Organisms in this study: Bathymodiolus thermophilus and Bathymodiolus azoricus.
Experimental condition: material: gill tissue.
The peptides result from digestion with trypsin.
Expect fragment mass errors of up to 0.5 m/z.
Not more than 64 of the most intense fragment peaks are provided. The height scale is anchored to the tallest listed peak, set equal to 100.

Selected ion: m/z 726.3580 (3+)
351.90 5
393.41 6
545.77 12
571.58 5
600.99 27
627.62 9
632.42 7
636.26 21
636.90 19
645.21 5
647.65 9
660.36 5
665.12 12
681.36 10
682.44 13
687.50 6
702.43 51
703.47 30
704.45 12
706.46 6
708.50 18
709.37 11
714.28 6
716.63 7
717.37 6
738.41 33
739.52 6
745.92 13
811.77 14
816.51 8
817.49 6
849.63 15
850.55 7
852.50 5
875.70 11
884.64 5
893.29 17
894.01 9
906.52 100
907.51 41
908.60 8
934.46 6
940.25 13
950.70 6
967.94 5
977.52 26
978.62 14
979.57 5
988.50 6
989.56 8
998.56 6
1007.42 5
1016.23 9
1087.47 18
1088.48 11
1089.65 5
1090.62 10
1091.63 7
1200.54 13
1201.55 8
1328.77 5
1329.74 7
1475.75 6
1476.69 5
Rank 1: GIQEQMEN[Deamidated]GVLAGFPLVDMK
Confidence: very likely, 95%
Close rivals: none close
Monoisotopic mass: 2176.0544 Da
Error: -1.0 ppm
Backbone bonds with an ion: 14 of 19
Peaks accounted for:
mz,ion
702.43,y6
351.90,y6^2+
849.63,y7
906.52,y8
977.52,y9
1090.62,y10
545.77,y10^2+
681.36,y13^2+
745.92,y14^2+
811.77,y15^2+
875.70,y16^2+
940.25,y17^2+
816.51,b7
988.50,b9
1087.47,b10
1200.54,b11
600.99,b11^2+
636.26,b12^2+
1328.77,b13
665.12,b13^2+
1475.75,b14
738.41,b14^2+
893.29,b17^2+
950.70,b18^2+
1016.23,b19^2+
627.62,b12-18^2+
703.47,y6 iso1
850.55,y7 iso1
907.51,y8 iso1
978.62,y9 iso1
1088.48,b10 iso1
1091.63,y10 iso1
1201.55,b11 iso1
1476.69,b14 iso1